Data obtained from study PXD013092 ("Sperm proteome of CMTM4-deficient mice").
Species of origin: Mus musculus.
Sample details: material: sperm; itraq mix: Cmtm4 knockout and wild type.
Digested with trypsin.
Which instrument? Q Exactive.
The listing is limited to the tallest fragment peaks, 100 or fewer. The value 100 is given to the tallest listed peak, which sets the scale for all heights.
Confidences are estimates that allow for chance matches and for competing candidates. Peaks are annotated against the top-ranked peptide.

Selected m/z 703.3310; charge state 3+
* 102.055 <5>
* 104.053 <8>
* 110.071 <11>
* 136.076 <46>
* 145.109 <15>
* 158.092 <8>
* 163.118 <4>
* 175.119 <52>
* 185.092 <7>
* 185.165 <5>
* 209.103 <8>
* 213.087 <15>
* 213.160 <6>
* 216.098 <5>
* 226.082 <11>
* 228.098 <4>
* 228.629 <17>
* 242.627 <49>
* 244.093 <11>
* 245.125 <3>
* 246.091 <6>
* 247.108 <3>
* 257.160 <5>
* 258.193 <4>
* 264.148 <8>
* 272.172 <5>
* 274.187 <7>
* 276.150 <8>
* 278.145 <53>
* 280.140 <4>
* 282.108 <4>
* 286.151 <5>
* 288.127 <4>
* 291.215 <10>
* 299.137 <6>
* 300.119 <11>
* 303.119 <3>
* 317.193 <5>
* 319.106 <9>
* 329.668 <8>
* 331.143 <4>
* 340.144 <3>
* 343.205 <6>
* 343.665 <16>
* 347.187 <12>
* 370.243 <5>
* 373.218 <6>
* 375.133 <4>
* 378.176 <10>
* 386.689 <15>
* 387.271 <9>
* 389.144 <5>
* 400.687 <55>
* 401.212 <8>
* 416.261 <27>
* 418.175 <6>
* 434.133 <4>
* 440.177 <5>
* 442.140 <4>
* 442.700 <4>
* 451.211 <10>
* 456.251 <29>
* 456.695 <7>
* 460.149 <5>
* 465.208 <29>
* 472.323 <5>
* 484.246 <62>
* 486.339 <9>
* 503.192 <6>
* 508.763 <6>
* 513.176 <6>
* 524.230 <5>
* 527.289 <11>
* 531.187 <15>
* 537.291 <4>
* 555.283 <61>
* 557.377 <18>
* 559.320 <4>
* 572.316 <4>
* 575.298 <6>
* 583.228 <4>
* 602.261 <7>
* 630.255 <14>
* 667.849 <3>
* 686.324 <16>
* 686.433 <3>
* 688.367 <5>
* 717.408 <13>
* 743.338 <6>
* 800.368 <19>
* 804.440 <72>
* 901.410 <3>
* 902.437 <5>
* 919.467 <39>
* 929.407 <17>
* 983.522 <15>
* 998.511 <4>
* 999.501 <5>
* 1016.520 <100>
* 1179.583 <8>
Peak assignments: 175.119 [y1], 274.187 [y2], 387.271 [y3], 486.339 [y4], 557.377 [y5], 717.408 [y6], 804.440 [y7], 919.467 [y8], 1016.520 [y9], 508.763 [y9^2+], 1179.583 [y10], 276.150 [b1], 347.187 [b2], 484.246 [b3], 242.627 [b3^2+], 555.283 [b4], 278.145 [b4^2+], 686.324 [b5], 343.665 [b5^2+], 800.368 [b6], 400.687 [b6^2+], 929.407 [b7], 465.208 [b7^2+], 158.092 [y1-NH3], 257.160 [y2-NH3], 370.243 [y3-NH3], 902.437 [y8-NH3], 998.511 [y9-H2O], 999.501 [y9-NH3], 456.695 [b7-NH3^2+], 456.251 [a3], 527.289 [a4], 901.410 [a7], 185.092 [int. PD-CO], 185.165 [int. VL-CO], 209.103 [int. AH], 213.087 [int. PD], 213.160 [int. VL], 216.098 [int. NE-CO], 226.082 [int. NE-H2O], 244.093 [int. NE], 246.091 [int. MN], 280.140 [int. AHA], 282.108 [int. PDS-H2O], 300.119 [int. PDS], 319.106 [int. SC[Carbamidomethyl]A], 331.143 [int. C[Carbamidomethyl]AV], 340.144 [int. HAM], 375.133 [int. MNE], 418.175 [int. SC[Carbamidomethyl]AV], 434.133 [int. DSC[Carbamidomethyl]A], 460.149 [int. PDSC[Carbamidomethyl]], 531.187 [int. PDSC[Carbamidomethyl]A], 630.255 [int. PDSC[Carbamidomethyl]AV], 102.055 [Imm-E], 104.053 [Imm-M], 110.071 [Imm-H], 136.076 [Imm-Y], 145.109 [whole tag]
Interpretation: [iTRAQ4plex]-MAHAMNEYPDSC[Carbamidomethyl]AVLVR, probability 99%
Elemental formula: C86[13C]3H142N25[15N]O27S3
Precursor error: -2.8 ppm
Bonds covered: 16 of 16
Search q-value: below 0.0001
Protein match: Methylthioribulose-1-phosphate dehydratase (Apip, Q9WVQ5)
Location: 176-192
Order taken from the database: none